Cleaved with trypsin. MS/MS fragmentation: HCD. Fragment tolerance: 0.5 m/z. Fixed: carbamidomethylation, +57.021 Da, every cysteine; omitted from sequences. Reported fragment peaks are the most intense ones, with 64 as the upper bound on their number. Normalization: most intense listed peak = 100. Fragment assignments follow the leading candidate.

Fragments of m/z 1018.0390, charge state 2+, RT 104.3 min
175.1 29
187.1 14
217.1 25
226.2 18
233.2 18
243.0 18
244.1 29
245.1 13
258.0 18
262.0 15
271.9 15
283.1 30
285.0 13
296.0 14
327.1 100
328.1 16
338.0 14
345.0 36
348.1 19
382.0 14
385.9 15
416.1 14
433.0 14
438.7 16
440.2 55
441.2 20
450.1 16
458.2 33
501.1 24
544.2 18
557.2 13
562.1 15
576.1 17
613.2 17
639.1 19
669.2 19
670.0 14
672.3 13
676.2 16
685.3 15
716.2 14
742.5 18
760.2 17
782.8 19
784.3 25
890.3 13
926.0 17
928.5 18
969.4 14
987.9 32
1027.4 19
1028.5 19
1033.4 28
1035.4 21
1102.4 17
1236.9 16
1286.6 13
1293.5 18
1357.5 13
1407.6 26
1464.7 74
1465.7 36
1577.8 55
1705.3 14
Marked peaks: y1 = 175.1 | y4 = 416.1 | y5 = 576.1 | y7 = 760.2 | y10 = 1033.4 | y12 = 1293.5 | y14 = 1407.6 | y15 = 1464.7 | y16 = 1577.8 | b2 = 244.1 | b4 = 458.2 | b7 = 685.3 | b4-H2O = 440.2 | b3-H2O or y3-H2O = 327.1 | b3 or y3 = 345.0 | b4-H2O isotope = 441.2 | y15 isotope = 1465.7
Match: (+43.01)-SITIIGGGFLGSELACALGR
Probability: 0.80
Other candidates: (+43.01)-SITIIGGGFLGSELACLAGR [0.10]
Neutral mass: 2034.063 Da